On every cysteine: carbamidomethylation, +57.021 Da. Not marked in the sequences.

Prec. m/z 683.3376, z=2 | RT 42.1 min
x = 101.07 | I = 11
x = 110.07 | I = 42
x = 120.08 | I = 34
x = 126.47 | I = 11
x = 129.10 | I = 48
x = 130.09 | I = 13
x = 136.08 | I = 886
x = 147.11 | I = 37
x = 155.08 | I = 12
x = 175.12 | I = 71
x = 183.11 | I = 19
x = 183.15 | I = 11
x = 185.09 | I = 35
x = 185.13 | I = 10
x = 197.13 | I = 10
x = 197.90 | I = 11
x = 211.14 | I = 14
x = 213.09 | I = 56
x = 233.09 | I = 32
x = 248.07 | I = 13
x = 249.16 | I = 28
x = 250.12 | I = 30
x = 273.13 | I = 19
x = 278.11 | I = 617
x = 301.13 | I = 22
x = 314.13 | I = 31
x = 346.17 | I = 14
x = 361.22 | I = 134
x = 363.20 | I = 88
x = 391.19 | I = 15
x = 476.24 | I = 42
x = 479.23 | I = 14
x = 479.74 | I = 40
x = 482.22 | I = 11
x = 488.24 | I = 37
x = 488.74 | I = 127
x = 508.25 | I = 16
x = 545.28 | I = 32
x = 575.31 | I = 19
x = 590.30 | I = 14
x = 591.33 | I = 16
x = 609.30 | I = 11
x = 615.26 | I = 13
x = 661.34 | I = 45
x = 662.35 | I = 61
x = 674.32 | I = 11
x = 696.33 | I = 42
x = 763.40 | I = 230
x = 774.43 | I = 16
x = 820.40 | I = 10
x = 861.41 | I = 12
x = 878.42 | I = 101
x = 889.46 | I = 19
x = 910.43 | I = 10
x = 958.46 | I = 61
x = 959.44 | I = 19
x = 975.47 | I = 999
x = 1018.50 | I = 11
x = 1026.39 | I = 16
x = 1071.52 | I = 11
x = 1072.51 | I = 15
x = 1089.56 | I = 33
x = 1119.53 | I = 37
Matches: {"GGYLPDTSVDSVR": "almost certain"}
Calculated mass: 1364.6572 Da | Error: +2.5 ppm | Bond coverage: 9 of 12 | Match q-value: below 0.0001 | Taxon: Sordaria macrospora | Observed mass: 1364.661 Da
Marked peaks:
- 136.08: immonium Y
- 175.12: y1
- 183.15: internal-LP-CO
- 185.09: internal-PD-CO
- 211.14: internal-LP
- 213.09: internal-PD
- 250.12: a3
- 278.11: b3
- 314.13: internal-PDT
- 361.22: y3
- 363.20: a4
- 391.19: b4
- 476.24: y4
- 479.23: y9-H2O^2+
- 479.74: y9-NH3^2+
- 488.24: b5
- 575.31: y5
- 615.26: internal-PDTSVD
- 662.35: y6
- 674.32: precursor-H2O^2+
- 763.40: y7
- 861.41: y8-NH3
- 878.42: y8
- 958.46: y9-NH3
- 975.47: y9
- 1071.52: y10-NH3

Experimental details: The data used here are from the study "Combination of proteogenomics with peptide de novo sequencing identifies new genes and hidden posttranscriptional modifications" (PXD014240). Source species: Sordaria macrospora. Recorded for this sample: strain: R19027 (wild type); genotype: wild type; genome: PRJNA391581; material: mycelium; time: 7 days; medium: BMM liquid medium; method: trypsin digestion, pH 8. Digested with trypsin.